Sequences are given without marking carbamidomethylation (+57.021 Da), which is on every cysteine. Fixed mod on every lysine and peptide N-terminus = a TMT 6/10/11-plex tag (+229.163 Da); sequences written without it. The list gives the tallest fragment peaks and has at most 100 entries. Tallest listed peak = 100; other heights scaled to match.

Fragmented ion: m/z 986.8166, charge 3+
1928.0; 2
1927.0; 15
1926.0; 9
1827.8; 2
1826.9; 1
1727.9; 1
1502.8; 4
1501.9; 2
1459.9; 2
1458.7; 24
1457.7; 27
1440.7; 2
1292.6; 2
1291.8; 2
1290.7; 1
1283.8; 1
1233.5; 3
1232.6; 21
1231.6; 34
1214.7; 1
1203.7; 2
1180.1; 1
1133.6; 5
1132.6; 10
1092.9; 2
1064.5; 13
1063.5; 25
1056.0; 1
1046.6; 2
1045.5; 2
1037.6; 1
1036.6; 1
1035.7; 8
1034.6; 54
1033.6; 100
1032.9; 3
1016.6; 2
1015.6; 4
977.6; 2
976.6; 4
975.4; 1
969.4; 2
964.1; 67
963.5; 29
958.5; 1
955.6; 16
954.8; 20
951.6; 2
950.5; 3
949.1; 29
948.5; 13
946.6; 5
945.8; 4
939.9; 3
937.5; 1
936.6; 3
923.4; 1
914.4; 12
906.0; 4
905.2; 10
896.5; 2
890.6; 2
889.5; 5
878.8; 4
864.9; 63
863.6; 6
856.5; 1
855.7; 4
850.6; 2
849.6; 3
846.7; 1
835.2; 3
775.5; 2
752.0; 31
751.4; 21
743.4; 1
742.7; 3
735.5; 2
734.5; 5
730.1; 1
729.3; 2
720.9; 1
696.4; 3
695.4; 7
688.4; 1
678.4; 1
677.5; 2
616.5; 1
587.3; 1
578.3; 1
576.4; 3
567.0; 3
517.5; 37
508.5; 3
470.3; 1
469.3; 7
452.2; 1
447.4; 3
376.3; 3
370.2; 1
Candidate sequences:
  QENSSNSSPAPEPNSAVPSDGTEAK (high)
Modifications: only the fixed ones
Molecular formula: C116[13C]8H198N32[15N]2O49
Explained intensity: 68%
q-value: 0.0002
Protein: B-cell CLL/lymphoma 7 protein family member A (BCL7A, Q4VC05)
Residues: 107-131
Precursor neutral mass: 2957.428 Da
Fragment ions:
376.3,y1
447.4,y2
469.3,b2-H2O
470.3,b2-H2O M+1
517.5,y8^2
567.0,y9^2
576.4,y3
677.5,y4
678.4,y4 M+1
734.5,y5
735.5,y5 M+1
751.4,y13^2
849.6,y6
850.6,y6 M+1
864.9,y15^2
889.5,b6
890.6,b6 M+1
905.2,b16-H2O^2
914.4,b16^2
936.6,y7
937.5,y7 M+1
948.5,y17^2 or a7
954.8,b17-H2O^2 or b17-NH3^2
963.5,b17^2
976.6,b7
977.6,b7 M+1
1015.6,y8-H2O
1033.6,y8
1034.6,y8 M+1
1045.5,b8-H2O
1046.6,b8-H2O M+1
1063.5,b8
1064.5,b8 M+1
1132.6,y9
1133.6,y9 M+1
1203.7,y10
1231.6,b10
1232.6,b10 M+1
1457.7,b12
1458.7,b12 M+1
1501.9,y13
1727.9,y15
1926.0,b17

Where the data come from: Source species: Homo sapiens. Sample conditions: run type: fraction series; strain: Jurkat; material: cells; health: T-cell acute lymphoblastic leukemia cell line; time: 4 hours; tmt channels: vehicle (DMSO) x3, ALV1 1 µM, ALV2 1 µM; fraction: 23. Digest: trypsin. Setup: Orbitrap Fusion Lumos, CID. The fragment scans are low resolution (about ±0.5 m/z).